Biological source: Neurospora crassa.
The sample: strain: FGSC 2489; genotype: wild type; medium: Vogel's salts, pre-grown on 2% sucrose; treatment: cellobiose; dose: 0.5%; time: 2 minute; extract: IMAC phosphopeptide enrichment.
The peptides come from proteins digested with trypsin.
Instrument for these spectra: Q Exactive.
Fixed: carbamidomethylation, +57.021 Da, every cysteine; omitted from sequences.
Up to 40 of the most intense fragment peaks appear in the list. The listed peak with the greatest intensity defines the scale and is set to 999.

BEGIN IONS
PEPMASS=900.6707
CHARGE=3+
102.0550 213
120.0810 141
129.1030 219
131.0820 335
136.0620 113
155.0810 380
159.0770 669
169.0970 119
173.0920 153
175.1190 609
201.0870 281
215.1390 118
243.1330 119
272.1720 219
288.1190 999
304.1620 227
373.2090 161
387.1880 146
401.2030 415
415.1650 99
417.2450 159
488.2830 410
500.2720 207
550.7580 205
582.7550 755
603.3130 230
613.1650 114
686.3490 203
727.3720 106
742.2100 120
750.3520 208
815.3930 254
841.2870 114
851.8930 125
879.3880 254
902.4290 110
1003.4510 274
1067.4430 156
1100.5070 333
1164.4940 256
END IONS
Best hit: SAEIVVDS(+79.97)DES(+79.97)DEPGMEM(+15.99)DALER [confident]
Mods: phosphorylation on S8, phosphorylation on S11 and oxidation on M18 | Elemental formula: C101H164N26O52P2S2 | Bond coverage: 13 of 22 | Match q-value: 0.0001 | Protein's organism: Neurospora crassa | Neutral mass: 2698.990 Da | Stretches of unproven order: S1-A2, V6-E13, G15-M16
Peaks accounted for: {"E immonium": 102.0550, "a2": 131.0820, "int PG": 155.0810, "b2": 159.0770, "int AE-CO": 173.0920, "y1": 175.1190, "int AE": 201.0870, "int EI-CO": 215.1390, "int EI": 243.1330, "b3": 288.1190, "y2": 304.1620, "a4": 373.2090, "b4": 401.2030, "int EPGM": 415.1650, "y3": 417.2450, "y4": 488.2830, "b5": 500.2720, "y10-CH4SO²⁺": 550.7580, "y10²⁺": 582.7550, "y5": 603.3130, "y6-CH4SO": 686.3490, "y6": 750.3520, "y7-CH4SO": 815.3930, "y7": 879.3880, "y9-CH4SO": 1003.4510, "y9": 1067.4430, "y10-CH4SO": 1100.5070, "y10": 1164.4940}